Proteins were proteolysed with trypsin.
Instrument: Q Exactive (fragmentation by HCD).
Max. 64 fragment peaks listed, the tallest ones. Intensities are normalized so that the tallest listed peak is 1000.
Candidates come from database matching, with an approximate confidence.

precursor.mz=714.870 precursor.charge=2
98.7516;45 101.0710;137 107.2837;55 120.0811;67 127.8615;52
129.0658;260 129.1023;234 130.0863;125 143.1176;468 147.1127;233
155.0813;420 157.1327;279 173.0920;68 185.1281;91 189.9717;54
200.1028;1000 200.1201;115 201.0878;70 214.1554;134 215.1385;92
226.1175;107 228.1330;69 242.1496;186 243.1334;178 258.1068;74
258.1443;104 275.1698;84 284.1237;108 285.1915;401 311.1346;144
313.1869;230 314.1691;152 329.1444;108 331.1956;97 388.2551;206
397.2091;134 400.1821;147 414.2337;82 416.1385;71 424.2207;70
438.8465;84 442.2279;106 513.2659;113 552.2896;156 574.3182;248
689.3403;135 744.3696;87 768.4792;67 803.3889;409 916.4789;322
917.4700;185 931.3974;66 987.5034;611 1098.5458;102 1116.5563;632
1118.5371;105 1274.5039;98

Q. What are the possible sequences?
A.
#1 GAAIEALNDGELQK	0.99

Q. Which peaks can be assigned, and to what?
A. a2 101.0710 | b2 129.0658 | y1-H2O 129.1023 | y1-NH3 130.0863 | y1 147.1127 | AI-CO internal 157.1327 | EA-CO internal 173.0920 | AI internal 185.1281 | b3 200.1028 | EA internal 201.0878 | LQ-CO internal 214.1554 | IE-CO internal 215.1385 | LN internal 228.1330 | LQ internal 242.1496 | IE internal 243.1334 | y2-NH3 258.1443 | y2 275.1698 | a4 285.1915 | b4 313.1869 | AIE internal 314.1691 | y3 388.2551 | LNDG internal 400.1821 | a5 414.2337 | NDGE internal 416.1385 | b5-H2O 424.2207 | b5 442.2279 | b6 513.2659 | y5 574.3182 | y6 689.3403 | y7 803.3889 | y8 916.4789 | y9 987.5034 | y10-H2O 1098.5458 | y10 1116.5563

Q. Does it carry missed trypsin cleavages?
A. The peptide contains none.

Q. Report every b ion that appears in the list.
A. b2, b3, b4, b5 and b6.

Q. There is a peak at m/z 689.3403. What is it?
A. What appears at m/z 689.3403 is y6, namely the last 6 residues (DGELQK), charge 1+.

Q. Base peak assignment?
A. At m/z 200.1028: b3, corresponding to the first 3 residues (GAA), charge 1+.